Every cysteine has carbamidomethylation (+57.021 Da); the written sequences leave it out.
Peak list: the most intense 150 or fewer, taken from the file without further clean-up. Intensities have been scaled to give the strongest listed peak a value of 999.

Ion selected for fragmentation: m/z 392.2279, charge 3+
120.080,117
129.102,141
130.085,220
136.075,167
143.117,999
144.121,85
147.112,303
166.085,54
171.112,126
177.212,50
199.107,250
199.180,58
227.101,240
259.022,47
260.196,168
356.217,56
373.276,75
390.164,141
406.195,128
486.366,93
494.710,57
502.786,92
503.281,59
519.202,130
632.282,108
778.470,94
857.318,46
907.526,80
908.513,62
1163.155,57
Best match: GIPEYELLIK - 99%
Formula: C56H91N11O16; Calculated mass: 1173.6645 Da; Matched intensity: 79%; Bond coverage: 6 of 9; Measured neutral mass: 1173.662 Da; Stretches of unproven order: G1-I2, P3-E4, Y5-E6
Peak assignments:
129.10  y1-H2O
130.09  y1-NH3
136.08  imm(Y)
143.12  a2
144.12  a2 13C
147.11  y1
171.11  b2
199.11  PE-CO internal
227.10  PE internal
260.20  y2
356.22  ELL internal
373.28  y3
390.16  PEY internal
406.20  YEL internal
486.37  y4
502.79  y8++
778.47  y6

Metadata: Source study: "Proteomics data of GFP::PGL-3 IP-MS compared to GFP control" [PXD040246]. organism=Caenorhabditis elegans. The protease here was trypsin. The instrument in this experiment was Orbitrap Exploris 480; ions were fragmented by HCD.